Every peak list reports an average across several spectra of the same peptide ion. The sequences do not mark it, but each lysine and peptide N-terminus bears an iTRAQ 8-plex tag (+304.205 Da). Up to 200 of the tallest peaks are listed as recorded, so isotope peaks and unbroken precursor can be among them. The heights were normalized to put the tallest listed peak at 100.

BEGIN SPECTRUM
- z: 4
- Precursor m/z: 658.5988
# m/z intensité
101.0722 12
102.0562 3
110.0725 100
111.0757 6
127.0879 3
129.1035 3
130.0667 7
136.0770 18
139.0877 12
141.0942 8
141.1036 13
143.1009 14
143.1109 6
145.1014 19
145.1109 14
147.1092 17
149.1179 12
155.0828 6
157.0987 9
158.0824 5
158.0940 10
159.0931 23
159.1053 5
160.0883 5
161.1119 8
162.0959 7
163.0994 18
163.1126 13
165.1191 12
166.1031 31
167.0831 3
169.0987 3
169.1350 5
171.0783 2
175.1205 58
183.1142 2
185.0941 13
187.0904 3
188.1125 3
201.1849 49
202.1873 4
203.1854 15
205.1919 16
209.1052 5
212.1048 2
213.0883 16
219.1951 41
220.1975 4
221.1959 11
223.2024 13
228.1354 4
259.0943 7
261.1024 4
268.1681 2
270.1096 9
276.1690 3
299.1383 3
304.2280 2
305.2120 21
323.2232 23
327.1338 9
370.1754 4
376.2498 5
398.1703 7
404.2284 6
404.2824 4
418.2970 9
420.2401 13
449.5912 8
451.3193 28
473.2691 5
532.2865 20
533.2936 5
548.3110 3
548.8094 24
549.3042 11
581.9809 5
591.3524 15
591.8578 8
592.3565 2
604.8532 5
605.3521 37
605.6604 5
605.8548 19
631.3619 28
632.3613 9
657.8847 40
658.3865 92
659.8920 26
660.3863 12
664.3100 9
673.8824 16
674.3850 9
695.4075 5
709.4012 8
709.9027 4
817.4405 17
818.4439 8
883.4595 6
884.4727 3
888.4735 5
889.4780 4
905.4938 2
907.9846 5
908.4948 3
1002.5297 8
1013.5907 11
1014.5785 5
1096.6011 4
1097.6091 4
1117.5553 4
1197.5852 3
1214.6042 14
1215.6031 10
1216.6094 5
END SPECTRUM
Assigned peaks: 101.0722 Imm-Q | 102.0562 Imm-E | 110.0725 Imm-H | 111.0757 Imm-H isotope | 158.0940 y1-NH3 | 159.0931 Imm-W | 175.1205 y1 | 276.1690 y2 | 305.2120 whole tag | 327.1338 internal PDN | 398.1703 internal APDN | 404.2284 y3 | 420.2401 b1 | 449.5912 b6^3 | 473.2691 b7^3 | 532.2865 y4 | 533.2936 y4 isotope | 548.8094 b4^2 | 549.3042 b4^2 isotope | 581.9809 b10^3 | 605.3521 b5^2 | 605.6604 b11^3 | 605.8548 b5^2 isotope | 631.3619 y5 | 632.3613 y5 isotope | 664.3100 b3 | 673.8824 b6^2 | 674.3850 b6^2 isotope | 709.4012 b7^2 | 709.9027 b7^2 isotope | 817.4405 y6 | 818.4439 y6 isotope | 888.4735 y7 | 889.4780 y7 isotope | 907.9846 b11^2 | 908.4948 b11^2 isotope | 1002.5297 y8 | 1096.6011 b4 | 1097.6091 b4 isotope | 1117.5553 y9 | 1197.5852 y10-NH3 | 1214.6042 y10 | 1215.6031 y10 isotope | 1216.6094 y10 2nd isotope
Putative peptide: DEDKLHAPDNAWVQQTR (confidence 99%)
Mods: only the fixed ones
Calculated monoisotopic mass: 2630.3662 Da
From protein: Glucans biosynthesis protein G (mdoG, P33136)
Residues: 390-406

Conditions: The biological source of the sample is Escherichia coli. Peptides were fragmented with HCD.